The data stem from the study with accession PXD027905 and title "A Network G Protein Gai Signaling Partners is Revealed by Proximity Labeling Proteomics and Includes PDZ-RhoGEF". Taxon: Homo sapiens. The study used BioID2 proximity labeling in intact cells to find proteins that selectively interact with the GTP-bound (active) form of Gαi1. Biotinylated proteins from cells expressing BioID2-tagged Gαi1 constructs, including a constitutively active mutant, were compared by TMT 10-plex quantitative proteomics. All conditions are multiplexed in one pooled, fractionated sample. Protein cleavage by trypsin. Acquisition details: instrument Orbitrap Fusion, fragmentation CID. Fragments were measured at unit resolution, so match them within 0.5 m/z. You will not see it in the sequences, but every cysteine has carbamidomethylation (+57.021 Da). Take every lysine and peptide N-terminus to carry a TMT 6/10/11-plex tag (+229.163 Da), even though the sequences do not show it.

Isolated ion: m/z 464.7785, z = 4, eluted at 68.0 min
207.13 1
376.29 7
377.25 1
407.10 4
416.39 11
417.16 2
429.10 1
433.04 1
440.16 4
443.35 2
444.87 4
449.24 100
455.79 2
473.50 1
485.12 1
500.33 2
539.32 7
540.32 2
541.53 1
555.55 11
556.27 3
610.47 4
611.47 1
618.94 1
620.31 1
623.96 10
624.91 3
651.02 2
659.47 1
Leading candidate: NVLSNRPVHAYK
Confidence in the match: confident
Could also be: none close
Molecular formula: C78[13C]8H140N22[15N]2O21; Calculated monoisotopic mass: 1855.0834 Da; Share of listed intensity explained: 78%; Precursor neutral mass: 1855.085 Da; Stretches of unproven order: N1-V2, S4-V8, A10-Y11
Assigned peaks: [(449.24, "b6-NH3^2+"), (416.39, "b9^3+"), (555.55, "b8^2+"), (623.96, "b9^2+"), (376.29, "y1"), (610.47, "y3"), (556.27, "b3"), (443.35, "b2"), (611.47, "y3 isotope"), (377.25, "y1 isotope")]